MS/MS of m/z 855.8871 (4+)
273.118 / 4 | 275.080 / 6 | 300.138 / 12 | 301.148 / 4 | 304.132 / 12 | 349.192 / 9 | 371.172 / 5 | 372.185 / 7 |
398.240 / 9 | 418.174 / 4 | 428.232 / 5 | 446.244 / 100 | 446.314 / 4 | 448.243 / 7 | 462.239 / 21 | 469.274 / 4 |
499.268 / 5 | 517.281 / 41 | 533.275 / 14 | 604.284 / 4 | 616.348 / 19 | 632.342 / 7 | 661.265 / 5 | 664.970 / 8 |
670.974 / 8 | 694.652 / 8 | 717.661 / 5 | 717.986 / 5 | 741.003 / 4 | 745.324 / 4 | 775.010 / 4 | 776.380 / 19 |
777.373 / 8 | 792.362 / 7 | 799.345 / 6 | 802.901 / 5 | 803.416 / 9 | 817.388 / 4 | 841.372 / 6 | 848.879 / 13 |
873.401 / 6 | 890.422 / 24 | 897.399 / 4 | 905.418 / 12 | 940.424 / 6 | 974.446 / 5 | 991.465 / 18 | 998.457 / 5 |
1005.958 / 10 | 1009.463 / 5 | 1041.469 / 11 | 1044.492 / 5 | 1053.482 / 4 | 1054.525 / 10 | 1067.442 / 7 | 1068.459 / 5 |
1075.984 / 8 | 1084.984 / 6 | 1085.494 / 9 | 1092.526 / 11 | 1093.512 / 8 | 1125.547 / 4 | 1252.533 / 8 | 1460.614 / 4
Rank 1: M(+15.99)GVNQDKYDAANHHVISNASC(+57.02)TTNC(+57.02)VAPMAK [almost certain, 99%]
Mods: oxidation on M1, carbamidomethylation on C21 and carbamidomethylation on C25 | Theoretical neutral mass: 3419.5115 Da | Matched intensity: 69% | Bond coverage: 20 of 30 | Peptide ends: one end was not made by the enzyme
Peak assignments:
273.118 / 4 "internal SNA" | 275.080 / 6 "internal NC(+57.02)" | 300.138 / 12 "internal APM" | 301.148 / 4 "unknown" | 304.132 / 12 "b3" | 349.192 / 9 "y3" | 371.172 / 5 "internal APMA" | 372.185 / 7 "internal QDK" |
398.240 / 9 "unknown" | 418.174 / 4 "b4" | 428.232 / 5 "y4-H2O" | 446.244 / 100 "y4" | 446.314 / 4 "unknown" | 448.243 / 7 "unknown" | 462.239 / 21 "unknown" | 469.274 / 4 "unknown" |
499.268 / 5 "unknown" | 517.281 / 41 "y5" | 533.275 / 14 "unknown" | 604.284 / 4 "unknown" | 616.348 / 19 "y6" | 632.342 / 7 "unknown" | 661.265 / 5 "b6" | 664.970 / 8 "unknown" |
670.974 / 8 "b18^3" | 694.652 / 8 "b19^3" | 717.661 / 5 "unknown" | 717.986 / 5 "unknown" | 741.003 / 4 "unknown" | 745.324 / 4 "unknown" | 775.010 / 4 "unknown" | 776.380 / 19 "y7" |
777.373 / 8 "unknown" | 792.362 / 7 "unknown" | 799.345 / 6 "b14^2" | 802.901 / 5 "unknown" | 803.416 / 9 "unknown" | 817.388 / 4 "unknown" | 841.372 / 6 "unknown" | 848.879 / 13 "b15^2" |
873.401 / 6 "y8-NH3" | 890.422 / 24 "y8" | 897.399 / 4 "unknown" | 905.418 / 12 "b16^2" | 940.424 / 6 "b17-NH3^2" | 974.446 / 5 "y9-NH3" | 991.465 / 18 "y9" | 998.457 / 5 "unknown" |
1005.958 / 10 "b18^2" | 1009.463 / 5 "unknown" | 1041.469 / 11 "b19^2" | 1044.492 / 5 "unknown" | 1053.482 / 4 "unknown" | 1054.525 / 10 "unknown" | 1067.442 / 7 "b9" | 1068.459 / 5 "b29^3" |
1075.984 / 8 "b20-H2O^2" | 1084.984 / 6 "b20^2" | 1085.494 / 9 "b20^2 iso1" | 1092.526 / 11 "y10" | 1093.512 / 8 "unknown" | 1125.547 / 4 "unknown" | 1252.533 / 8 "y11" | 1460.614 / 4 "b13"

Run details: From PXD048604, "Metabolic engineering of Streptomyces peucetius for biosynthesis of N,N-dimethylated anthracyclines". The sample was prepared from Streptomyces peucetius subsp. caesius. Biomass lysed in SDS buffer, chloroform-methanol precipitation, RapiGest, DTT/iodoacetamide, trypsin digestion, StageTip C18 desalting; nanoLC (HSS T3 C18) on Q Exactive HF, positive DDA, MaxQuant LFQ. The protease used was trypsin. Acquisition details: instrument Q Exactive HF, fragmentation HCD.